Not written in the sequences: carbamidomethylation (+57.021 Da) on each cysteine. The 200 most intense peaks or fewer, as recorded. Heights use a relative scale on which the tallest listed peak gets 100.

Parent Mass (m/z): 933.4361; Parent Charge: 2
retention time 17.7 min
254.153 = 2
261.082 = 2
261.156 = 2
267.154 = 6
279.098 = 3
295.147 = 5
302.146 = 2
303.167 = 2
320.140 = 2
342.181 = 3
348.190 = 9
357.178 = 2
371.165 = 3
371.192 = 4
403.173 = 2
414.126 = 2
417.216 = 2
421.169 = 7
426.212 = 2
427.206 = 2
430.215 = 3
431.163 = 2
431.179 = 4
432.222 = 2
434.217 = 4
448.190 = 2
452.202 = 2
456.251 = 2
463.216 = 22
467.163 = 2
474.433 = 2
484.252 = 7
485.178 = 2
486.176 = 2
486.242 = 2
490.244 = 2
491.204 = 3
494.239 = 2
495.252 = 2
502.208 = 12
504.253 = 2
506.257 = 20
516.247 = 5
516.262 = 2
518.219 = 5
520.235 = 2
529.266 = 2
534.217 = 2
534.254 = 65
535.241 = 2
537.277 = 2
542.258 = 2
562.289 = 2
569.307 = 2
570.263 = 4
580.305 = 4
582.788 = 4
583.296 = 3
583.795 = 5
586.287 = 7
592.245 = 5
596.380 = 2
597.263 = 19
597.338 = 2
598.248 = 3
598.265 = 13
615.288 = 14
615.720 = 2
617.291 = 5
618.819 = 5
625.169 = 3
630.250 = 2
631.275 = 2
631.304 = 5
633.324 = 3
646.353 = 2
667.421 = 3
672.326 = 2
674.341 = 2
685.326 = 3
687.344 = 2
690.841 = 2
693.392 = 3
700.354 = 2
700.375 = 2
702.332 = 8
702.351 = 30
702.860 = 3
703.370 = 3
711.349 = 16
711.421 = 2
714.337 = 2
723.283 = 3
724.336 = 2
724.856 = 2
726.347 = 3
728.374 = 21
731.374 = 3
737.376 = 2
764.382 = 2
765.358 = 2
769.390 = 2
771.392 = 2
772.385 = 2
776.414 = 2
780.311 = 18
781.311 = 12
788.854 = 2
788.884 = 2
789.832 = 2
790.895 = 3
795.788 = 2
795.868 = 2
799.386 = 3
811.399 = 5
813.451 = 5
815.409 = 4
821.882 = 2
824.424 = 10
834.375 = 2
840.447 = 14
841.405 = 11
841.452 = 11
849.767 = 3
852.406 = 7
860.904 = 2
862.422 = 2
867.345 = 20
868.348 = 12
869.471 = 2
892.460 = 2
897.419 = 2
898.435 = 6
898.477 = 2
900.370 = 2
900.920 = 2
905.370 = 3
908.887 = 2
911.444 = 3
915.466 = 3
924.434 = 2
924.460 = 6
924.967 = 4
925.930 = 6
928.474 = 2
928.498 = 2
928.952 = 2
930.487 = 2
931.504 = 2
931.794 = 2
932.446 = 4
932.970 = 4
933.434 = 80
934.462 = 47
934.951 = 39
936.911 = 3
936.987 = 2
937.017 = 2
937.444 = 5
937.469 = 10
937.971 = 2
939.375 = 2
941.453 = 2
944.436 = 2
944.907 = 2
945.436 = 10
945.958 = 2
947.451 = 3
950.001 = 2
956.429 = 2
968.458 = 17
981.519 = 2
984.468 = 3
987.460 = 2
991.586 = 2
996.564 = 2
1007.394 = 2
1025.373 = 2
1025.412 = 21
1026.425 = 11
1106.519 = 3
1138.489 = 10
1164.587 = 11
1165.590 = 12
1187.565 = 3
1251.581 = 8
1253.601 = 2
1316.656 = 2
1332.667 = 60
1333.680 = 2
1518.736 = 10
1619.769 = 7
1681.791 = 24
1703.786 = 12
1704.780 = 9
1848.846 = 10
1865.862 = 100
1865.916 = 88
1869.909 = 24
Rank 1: MNGQAIIISASGMCEAGR
Certainty: 99%
Monoisotopic mass: 1864.8594 Da
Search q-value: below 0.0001
Taxon: Akkermansia muciniphila
Order taken from the database: M1-Q4, E15-R18
Fragment ions:
mz,ion
403.173,a4
431.179,b4
432.222,y4
485.178,b5-NH3
502.208,b5
592.245,y5
615.288,b6
617.291,y12-H2O^2
700.375,a7
711.349,b7-NH3
723.283,y6
728.374,b7
780.311,y7
781.311,y7 13C
824.424,b8-NH3
867.345,y8
868.348,y8 13C
924.434,p-H2O^2
928.498,b9
933.434,p^2
981.519,b10-H2O
1007.394,y10-H2O
1025.412,y10
1138.489,y11
1251.581,y12
1865.862,p

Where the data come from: The sample is from Akkermansia muciniphila ATCC BAA-835. Experimental condition: strain: ATCC BAA-835; treatment: monoculture; medium: BHI base medium; material: cell pellet; time: 24 h. Peptides were produced with trypsin as the protease. Recorded on timsTOF Pro.